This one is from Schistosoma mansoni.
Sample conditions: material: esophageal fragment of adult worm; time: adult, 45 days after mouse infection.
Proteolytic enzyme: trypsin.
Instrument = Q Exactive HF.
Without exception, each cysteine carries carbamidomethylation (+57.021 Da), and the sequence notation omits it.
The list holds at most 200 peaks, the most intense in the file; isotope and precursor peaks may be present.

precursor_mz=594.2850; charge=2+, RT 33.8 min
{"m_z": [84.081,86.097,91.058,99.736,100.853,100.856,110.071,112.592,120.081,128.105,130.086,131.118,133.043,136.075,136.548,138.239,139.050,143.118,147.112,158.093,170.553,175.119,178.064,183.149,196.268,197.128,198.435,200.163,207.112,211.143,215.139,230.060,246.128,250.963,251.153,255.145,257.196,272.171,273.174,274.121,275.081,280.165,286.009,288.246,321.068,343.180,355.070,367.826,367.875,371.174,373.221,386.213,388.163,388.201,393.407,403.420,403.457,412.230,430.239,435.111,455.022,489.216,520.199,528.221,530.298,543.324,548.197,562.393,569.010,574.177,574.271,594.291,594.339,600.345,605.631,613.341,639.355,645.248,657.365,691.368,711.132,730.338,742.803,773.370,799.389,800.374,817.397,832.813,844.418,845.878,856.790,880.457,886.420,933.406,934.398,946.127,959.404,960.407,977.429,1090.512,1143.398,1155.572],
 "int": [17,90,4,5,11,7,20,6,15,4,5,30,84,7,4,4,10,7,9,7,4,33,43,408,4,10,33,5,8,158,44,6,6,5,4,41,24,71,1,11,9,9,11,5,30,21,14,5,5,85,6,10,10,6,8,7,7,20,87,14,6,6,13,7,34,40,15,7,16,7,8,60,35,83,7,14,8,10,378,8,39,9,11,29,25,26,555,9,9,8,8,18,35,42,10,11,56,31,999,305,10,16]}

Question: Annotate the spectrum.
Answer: y1 +R (175.119) | y2 +P (272.171) | y3 +T (373.221) | y4 +G (430.239) | y5 +I (543.324) | y6 +G (600.345) | y7 +G (657.365) | y8 +C (817.397) | y9 +C (977.429) | y9(2+) (489.216) | y10 +L (1090.512) | b2 +PL (211.143) | b3 +C (371.174) | b6 +CGG (645.248) | y1-NH3 (158.093) | y2-NH3 (255.145) | y4-H2O (412.230) | y7-H2O (639.355) | y8-H2O (799.389) | y8-NH3 (800.374) | a2 (183.149) | a3 (343.180) | LC-CO internal (246.128) | LC internal (274.121) | CGG internal (275.081) | CC internal (321.068) | CGGI internal (388.163) | CCGG internal (435.111) | immonium L/I (86.097) | immonium C(cam) (133.043) | y2 iso1 (273.174)

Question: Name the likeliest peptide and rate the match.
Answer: PLCCGGIGTPR
Confidence: 99%